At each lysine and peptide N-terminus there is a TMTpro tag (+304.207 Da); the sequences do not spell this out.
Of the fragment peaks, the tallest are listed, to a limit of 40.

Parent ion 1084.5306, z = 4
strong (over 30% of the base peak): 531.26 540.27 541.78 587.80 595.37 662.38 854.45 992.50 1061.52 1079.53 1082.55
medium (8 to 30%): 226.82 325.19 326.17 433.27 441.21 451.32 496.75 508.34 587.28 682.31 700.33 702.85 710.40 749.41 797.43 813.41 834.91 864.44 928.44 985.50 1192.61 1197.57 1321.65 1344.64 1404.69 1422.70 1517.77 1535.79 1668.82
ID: QTQSDQSIETLP[Oxidation]TGGQSTAIDSTPLNFDPMGSDSGK
Match probability: 95%
Formula: C169[13C]14H294N44[15N]4O70S
Monoisotopic mass: 4334.0993 Da
Mass error: -1.4 ppm
Bonds covered: 21 of 35
Protein's organism: Bdellovibrio bacteriovorus
Residues whose order the peaks leave open: T2-Q3, P12-T23, P24-N26
Interpreted peaks: y(1)+ (451.32), y(2)+ (508.34), y(3)+ (595.37), y(4)+ (710.40), y(5)+ (797.43), y(6)+ (854.45), y(7)+ (985.50), y(8)+ (1082.55), y(8)++ (541.78), y(9)+ (1197.57), y(10)+ (1344.64), y(13)+ (1668.82), y(13)++ (834.91), b(1)+ (433.27), b(3)+ (662.38), b(4)+ (749.41), b(5)+ (864.44), b(6)+ (992.50), b(7)+ (1079.53), b(8)+ (1192.61), b(9)+ (1321.65), b(10)+ (1422.70), b(11)+ (1535.79), b(7)-H2O+ (1061.52), b(10)-H2O+ (1404.69), b(11)-H2O+ (1517.77), PLN internal (325.19), PLNFD internal (587.28)

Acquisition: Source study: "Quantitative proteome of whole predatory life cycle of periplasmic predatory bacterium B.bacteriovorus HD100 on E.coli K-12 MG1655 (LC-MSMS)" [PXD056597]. The sample analysed here came from Bdellovibrio bacteriovorus HD100. Recorded for this sample: strain: HD100 and K-12 MG1655; material: cell pellet; genotype: wild type; medium: Ca/HEPES buffer. The proteins underwent trypsin digestion. What were the spectra measured on? Orbitrap Fusion Lumos.